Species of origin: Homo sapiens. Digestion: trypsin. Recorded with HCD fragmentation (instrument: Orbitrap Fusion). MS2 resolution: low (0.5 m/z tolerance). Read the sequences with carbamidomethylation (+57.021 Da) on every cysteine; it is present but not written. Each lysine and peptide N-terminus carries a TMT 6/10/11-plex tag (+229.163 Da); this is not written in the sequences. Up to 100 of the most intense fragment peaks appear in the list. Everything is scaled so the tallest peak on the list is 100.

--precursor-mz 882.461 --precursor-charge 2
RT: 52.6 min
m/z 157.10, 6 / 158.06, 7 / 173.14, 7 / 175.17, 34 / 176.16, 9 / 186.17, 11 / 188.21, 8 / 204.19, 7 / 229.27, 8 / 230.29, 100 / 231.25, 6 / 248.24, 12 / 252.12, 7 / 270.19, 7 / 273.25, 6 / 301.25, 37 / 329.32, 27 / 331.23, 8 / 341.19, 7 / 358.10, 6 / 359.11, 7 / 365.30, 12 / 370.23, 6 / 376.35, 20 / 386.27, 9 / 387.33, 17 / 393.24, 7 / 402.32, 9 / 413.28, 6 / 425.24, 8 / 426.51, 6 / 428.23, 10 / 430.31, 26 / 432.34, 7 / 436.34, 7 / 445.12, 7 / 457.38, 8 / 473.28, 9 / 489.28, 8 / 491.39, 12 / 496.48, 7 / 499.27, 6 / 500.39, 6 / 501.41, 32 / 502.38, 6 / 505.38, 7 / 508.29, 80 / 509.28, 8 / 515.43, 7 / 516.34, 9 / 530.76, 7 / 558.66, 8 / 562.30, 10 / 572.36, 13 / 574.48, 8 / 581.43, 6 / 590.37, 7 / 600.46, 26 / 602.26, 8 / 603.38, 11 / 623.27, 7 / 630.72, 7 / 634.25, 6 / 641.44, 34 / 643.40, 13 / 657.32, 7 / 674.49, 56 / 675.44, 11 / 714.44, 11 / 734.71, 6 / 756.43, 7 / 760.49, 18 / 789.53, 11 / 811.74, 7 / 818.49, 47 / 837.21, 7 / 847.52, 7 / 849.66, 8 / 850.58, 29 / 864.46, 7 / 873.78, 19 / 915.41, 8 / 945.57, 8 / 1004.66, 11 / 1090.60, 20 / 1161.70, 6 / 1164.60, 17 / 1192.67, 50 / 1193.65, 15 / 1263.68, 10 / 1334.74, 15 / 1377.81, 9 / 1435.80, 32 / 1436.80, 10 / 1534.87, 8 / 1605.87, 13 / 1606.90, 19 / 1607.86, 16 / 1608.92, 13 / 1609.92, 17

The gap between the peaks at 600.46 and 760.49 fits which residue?
The separation is 160.03, consistent with cysteine (C) with carbamidomethylation at residue mass 160.03.

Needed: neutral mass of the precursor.
Computed: 1762.907 Da. Method: (m/z − 1.00728) × 2.

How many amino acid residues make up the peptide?
A total of 14 residues.

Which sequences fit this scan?
1. VTAVCSQDASELVR (0.99)

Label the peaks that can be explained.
{"y1-H2O": 157.10, "y1-NH3": 158.06, "y1": 175.17, "a1": 301.25, "b1": 329.32, "y3-NH3": 370.23, "y7-H2O²⁺": 386.27, "y3": 387.33, "a2": 402.32, "b2-NH3": 413.28, "b2": 430.31, "a3": 473.28, "y4-NH3": 499.27, "b3": 501.41, "b3 13C": 502.38, "y4": 516.34, "a4": 572.36, "b4": 600.46, "y5": 603.38, "y6": 674.49, "y6 13C": 675.44, "b5": 760.49, "y7": 789.53, "b6": 847.52, "prec-H2O²⁺": 873.78, "y9": 1004.66, "b8": 1090.60, "b9": 1161.70, "y10": 1164.60, "y11": 1263.68, "y12": 1334.74, "b11": 1377.81, "y13": 1435.80, "y13 13C": 1436.80}